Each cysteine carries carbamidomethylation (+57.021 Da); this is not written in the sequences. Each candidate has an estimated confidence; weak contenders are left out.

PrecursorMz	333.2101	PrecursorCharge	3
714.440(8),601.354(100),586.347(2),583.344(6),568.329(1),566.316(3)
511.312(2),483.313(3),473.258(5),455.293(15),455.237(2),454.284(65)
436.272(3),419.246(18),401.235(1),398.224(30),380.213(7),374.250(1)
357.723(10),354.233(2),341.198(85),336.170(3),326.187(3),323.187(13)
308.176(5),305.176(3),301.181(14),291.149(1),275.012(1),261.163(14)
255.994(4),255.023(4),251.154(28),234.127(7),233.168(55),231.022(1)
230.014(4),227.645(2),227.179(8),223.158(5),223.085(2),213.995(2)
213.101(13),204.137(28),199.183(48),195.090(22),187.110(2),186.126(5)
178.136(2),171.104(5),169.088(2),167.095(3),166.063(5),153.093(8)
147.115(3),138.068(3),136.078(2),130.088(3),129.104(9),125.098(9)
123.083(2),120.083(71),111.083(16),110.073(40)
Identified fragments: 110.073: H immonium, 120.083: F immonium, 129.104: y(1)-H2O, 130.088: y(1)-NH3, 147.115: y(1), 167.095: internal HG-CO, 171.104: y(3)(2+), 186.126: y(2)-H2O, 187.110: y(2)-NH3, 195.090: internal HG, 199.183: internal II-CO, 204.137: y(2), 223.158: internal LH-CO, 227.179: internal II, 227.645: y(4)(2+), 233.168: internal IF-CO, 251.154: internal LH, 261.163: internal IF, 301.181: y(5)(2+), 308.176: internal LHG, 323.187: y(3)-H2O, 341.198: y(3), 357.723: y(6)(2+), 374.250: internal IIF, 398.224: internal FLH, 436.272: y(4)-H2O, 454.284: y(4), 511.312: internal IFLH, 601.354: y(5), 714.440: y(6)
Proposed sequence: K[+42.0106]IIFLHGK
Confidence in the match: 0.45
Other candidates: [+42.0106]-KIIFLHGK 0.40
Organism: Homo sapiens | Precursor neutral mass: 996.608 Da

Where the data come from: Taxon: Homo sapiens. The method of fragmentation was HCD.